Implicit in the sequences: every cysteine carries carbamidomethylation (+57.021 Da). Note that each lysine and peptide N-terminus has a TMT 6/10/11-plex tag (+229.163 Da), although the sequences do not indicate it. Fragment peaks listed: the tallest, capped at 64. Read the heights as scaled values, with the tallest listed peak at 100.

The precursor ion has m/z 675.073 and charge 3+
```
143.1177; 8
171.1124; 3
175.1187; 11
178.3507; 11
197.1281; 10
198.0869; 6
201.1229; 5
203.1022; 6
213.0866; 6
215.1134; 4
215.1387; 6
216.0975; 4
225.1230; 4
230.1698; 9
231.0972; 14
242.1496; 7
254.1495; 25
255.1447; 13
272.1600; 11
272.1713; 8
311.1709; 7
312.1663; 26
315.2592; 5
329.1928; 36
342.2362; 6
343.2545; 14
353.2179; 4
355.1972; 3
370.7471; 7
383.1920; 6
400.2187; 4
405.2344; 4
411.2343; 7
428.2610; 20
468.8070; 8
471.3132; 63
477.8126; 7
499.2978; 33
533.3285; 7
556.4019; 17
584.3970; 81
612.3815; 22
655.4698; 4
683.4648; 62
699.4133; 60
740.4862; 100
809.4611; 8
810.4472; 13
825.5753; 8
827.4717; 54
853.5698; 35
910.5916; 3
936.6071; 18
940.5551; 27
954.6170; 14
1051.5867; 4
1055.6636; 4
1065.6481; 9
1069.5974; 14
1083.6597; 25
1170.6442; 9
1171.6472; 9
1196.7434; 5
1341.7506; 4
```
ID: IQIVGLTELQSLAVGPR (99%)
Mods: only the fixed ones | Chemical formula: C88[13C]4H160N23[15N]O26 | Monoisotopic mass: 2022.2040 Da | Explained intensity: 92% | Cleavages seen: 16 of 16 | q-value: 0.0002 | Source protein: Chitobiosyldiphosphodolichol beta-mannosyltransferase (ALG1, Q9BT22) | Protein's organism: Homo sapiens | Residues the ladder does not order: none
Ion assignments: 740.4862 [b5] | 584.3970 [b3] | 471.3132 [b2] | 683.4648 [b4] | 699.4133 [y7] | 827.4717 [y8] | 329.1928 [y3] | 853.5698 [b6] | 499.2978 [y5] | 940.5551 [y9] | 312.1663 [y3-NH3] | 254.1495 [internal VGP] | 1083.6597 [b8] | 612.3815 [y6] | 428.2610 [y4] | 936.6071 [b7-H2O] | 556.4019 [a3] | 1069.5974 [y10] | 954.6170 [b7] | 231.0972 [internal TE] | 343.2545 [b1] | 255.1447 [y2-NH3] | 810.4472 [y8-NH3] | 175.1187 [y1] | 272.1600 [internal GLT] | 197.1281 [internal LT-H2O] | 1171.6472 [y11 isotope] | 1065.6481 [b8-H2O] | 1170.6442 [y11] | 230.1698 [cleaved tag] | 825.5753 [a6] | 809.4611 [y8-H2O] | 143.1177 [internal GL-CO] | 272.1713 [y2] | 242.1496 [internal QI] | 411.2343 [y4-NH3] | 203.1022 [internal TE-CO] | 215.1387 [internal LT] | 198.0869 [internal QS-H2O] | 213.0866 [internal TE-H2O] | 315.2592 [a1] | 201.1229 [internal SL] | 1196.7434 [b9] | 655.4698 [a4] | 216.0975 [internal QS] | 400.2187 [internal QSLA] | 1051.5867 [y10-H2O] | 405.2344 [y8-H2O++] | 1055.6636 [a8] | 171.1124 [internal GL]

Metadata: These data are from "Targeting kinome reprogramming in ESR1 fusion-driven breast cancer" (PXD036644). The study covers Homo sapiens and Mus musculus. Experimental condition: material: patient-derived xenograft tumor; clinical group: ER-positive breast cancer; fraction: 04. Protein cleavage by trypsin. Spectra were recorded on LTQ Orbitrap using HCD fragmentation.